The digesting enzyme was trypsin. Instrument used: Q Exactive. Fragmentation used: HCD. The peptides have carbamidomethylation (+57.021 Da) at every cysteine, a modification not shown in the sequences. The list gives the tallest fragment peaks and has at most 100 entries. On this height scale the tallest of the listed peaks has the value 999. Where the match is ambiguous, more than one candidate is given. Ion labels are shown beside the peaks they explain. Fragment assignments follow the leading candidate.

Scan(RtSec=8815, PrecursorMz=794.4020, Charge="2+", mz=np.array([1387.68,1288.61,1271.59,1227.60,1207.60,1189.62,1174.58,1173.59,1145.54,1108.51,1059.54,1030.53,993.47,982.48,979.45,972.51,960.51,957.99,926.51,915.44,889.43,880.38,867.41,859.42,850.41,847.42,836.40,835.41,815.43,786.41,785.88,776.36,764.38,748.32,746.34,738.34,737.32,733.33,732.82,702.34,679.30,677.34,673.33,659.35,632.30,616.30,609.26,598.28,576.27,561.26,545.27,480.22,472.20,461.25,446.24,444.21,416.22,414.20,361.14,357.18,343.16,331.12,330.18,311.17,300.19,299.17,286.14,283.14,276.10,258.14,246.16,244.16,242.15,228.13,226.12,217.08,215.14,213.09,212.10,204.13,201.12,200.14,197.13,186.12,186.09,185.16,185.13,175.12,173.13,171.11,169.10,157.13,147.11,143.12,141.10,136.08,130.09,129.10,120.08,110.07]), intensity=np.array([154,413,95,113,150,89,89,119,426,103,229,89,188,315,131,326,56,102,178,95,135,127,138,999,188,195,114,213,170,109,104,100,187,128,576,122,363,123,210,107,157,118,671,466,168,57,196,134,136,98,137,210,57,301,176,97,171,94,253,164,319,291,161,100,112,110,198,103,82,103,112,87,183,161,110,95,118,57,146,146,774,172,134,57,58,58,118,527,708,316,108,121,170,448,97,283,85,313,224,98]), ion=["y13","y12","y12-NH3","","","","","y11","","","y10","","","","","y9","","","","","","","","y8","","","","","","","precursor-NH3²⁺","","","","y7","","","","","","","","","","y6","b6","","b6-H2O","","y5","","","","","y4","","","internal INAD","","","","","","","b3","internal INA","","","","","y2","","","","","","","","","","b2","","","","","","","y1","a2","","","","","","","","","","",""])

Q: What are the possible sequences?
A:
- SIVS[Formyl]NSIINADAEAR (confidence 90%)

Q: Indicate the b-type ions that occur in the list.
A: b2, b3 and b6.

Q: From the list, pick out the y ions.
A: y1, y2, y4, y5, y6, y7, y8, y9, y10, y11, y12 and y13.